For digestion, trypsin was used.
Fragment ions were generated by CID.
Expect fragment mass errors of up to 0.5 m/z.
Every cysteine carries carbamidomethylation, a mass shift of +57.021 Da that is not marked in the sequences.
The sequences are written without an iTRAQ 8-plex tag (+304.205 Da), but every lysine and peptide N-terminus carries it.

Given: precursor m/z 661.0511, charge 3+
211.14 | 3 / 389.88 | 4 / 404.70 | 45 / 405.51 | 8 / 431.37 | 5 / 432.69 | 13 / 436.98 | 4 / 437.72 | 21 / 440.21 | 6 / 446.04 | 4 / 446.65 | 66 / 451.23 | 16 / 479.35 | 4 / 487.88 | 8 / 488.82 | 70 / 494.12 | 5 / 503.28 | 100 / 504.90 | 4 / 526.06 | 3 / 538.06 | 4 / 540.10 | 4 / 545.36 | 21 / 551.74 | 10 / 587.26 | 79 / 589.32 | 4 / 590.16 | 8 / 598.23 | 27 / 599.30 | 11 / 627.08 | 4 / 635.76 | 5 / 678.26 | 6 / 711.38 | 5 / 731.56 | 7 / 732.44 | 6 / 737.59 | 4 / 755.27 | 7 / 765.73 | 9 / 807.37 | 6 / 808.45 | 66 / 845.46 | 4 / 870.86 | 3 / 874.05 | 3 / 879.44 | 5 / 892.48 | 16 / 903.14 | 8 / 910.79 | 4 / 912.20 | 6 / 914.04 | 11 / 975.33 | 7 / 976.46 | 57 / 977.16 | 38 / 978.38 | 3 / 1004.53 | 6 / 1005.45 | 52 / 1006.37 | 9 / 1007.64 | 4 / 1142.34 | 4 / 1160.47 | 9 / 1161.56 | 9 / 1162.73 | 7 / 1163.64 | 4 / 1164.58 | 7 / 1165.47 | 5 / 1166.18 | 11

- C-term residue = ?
  Lysine (K).

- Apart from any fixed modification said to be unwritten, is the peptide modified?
  Negative.

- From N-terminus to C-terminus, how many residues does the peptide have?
  12 residues long.

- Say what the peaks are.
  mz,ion
451.23,y1 +K
598.23,y2 +F
711.38,y3 +L
808.45,y4 +P
404.70,y4(2+)
879.44,y5 +A
440.21,y5(2+)
976.46,y6 +P
488.82,y6(2+)
545.36,y7(2+) +L
755.27,b4
892.48,b5 +H
446.65,b5(2+)
1005.45,b6 +L
503.28,b6(2+)
551.74,b7(2+) +P
587.26,b8(2+) +A
635.76,b9(2+) +P
765.73,b11(2+) +LF
432.69,y9-H2O(3+)
437.72,b5-H2O(2+)
599.30,y2 13C
1006.37,b6 13C

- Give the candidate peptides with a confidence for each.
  {"AYESHLPAPLFK": "99%"}

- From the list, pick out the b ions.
  b4, b5, b6, b7, b8, b9 and b11.

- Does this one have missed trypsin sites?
  Zero missed sites.

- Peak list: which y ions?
  y1, y2, y3, y4, y5, y6 and y7.

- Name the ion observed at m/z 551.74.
  Identity of m/z 551.74: b7(2+) - the first 7 residues (AYESHLP), charge 2+.